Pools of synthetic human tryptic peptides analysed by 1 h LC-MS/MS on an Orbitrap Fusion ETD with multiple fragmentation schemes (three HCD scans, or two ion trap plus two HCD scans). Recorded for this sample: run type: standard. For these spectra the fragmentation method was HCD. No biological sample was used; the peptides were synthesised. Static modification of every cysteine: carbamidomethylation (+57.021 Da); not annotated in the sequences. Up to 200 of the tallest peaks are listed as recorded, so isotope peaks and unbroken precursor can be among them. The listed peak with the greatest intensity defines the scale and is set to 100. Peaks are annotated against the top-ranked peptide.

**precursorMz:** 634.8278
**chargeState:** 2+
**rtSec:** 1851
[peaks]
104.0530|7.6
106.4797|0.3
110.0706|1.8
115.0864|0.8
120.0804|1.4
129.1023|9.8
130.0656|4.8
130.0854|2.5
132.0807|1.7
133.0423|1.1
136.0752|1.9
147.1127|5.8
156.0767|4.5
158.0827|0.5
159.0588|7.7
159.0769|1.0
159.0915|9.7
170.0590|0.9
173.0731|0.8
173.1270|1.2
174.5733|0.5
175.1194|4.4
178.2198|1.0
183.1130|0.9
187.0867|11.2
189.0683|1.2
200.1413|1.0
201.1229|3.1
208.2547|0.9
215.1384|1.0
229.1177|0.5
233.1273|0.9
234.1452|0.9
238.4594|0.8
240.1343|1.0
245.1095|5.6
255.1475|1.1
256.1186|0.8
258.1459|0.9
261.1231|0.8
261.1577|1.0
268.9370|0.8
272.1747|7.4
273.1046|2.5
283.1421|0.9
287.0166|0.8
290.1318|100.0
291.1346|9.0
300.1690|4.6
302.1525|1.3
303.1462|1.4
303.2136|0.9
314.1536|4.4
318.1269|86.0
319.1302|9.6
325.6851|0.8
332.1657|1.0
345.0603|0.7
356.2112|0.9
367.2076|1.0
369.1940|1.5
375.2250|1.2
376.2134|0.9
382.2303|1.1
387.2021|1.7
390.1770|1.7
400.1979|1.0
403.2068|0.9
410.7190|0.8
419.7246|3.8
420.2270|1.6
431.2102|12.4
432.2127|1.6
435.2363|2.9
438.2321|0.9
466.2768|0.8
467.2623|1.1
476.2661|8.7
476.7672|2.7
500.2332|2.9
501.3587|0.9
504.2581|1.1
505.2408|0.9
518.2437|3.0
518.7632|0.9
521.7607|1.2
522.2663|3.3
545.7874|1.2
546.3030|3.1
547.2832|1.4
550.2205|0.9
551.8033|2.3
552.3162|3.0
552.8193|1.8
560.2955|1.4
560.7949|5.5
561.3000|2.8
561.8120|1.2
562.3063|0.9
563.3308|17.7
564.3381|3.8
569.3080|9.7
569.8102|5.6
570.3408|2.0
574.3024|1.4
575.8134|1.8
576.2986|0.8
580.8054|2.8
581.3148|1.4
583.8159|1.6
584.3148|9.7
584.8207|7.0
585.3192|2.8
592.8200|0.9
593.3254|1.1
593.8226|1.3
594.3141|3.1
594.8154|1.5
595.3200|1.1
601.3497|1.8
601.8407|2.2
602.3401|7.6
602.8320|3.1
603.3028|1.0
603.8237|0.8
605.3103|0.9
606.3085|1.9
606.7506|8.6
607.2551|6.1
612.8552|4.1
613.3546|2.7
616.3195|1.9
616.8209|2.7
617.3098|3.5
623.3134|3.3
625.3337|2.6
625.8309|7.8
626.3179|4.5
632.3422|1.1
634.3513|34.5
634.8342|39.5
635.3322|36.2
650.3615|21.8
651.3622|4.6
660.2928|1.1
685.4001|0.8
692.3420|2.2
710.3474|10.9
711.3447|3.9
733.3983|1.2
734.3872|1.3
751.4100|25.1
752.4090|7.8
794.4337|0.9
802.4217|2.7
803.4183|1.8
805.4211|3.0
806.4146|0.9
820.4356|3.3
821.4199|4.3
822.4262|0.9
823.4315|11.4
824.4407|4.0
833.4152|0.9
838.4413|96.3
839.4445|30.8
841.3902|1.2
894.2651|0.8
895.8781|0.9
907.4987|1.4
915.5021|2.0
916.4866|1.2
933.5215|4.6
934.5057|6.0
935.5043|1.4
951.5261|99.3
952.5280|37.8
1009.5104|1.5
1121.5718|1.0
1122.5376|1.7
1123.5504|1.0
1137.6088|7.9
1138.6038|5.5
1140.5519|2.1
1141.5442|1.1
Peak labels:
a2	290.13
y8	951.53
y7	838.44
b2	318.13
y8 isotope	952.53
y7 isotope	839.44
y6	751.41
y5	650.36
y4	563.33
b3	431.21
y1-H2O	129.10
imm. W	159.09
y9 2+	569.31
b2 isotope	319.13
a2 isotope	291.13
y8 2+	476.27
y9	1137.61
y6 isotope	752.41
imm. M	104.05
int(WL-CO)	272.17
y8-NH3	934.51
y1	147.11
y9 2+ isotope	569.81
y9 isotope	1138.60
y9-NH3 2+	560.79
y8-H2O	933.52
y5 isotope	651.36
int(WL)	300.17
p-NH3 2+	626.32
y7-NH3	821.42
y4 isotope	564.34
y7 2+	419.72
y7-H2O	820.44
y4-NH3	546.30
int(LS)	201.12
b4	518.24
b4-H2O	500.23
y9-NH3 2+ isotope	561.30
y8 2+ isotope	476.77
y1-NH3	130.09
imm. Y	136.08
b9	1122.54
int(WLS)	387.20
b3 isotope	432.21
y7 2+ isotope	420.23
int(WLS-H2O)	369.19
y9-H2O 2+	560.30
y8-NH3 isotope	935.50
y6-NH3	734.39
int(LS-CO)	173.13
y6-H2O	733.40
int(SPYR)	504.26
y8-H2O 2+	467.26
b9 isotope	1123.55
y6-H2O 2+	367.21
y2	303.21
y7-NH3 isotope	822.43
int(LS-H2O)	183.11
int(PY-CO)	233.13
y5 2+	325.69
y3	466.28
int(PY)	261.12
y7-H2O 2+	410.72
Proposed peptide: MWLSTSPYRK (confident)
Calculated mass: 1267.6383 Da | Precursor error: +2.1 ppm | Intensity explained: 66% | Cleavages seen: 9 of 9 | Observed mass: 1267.641 Da | Stretches of unproven order: none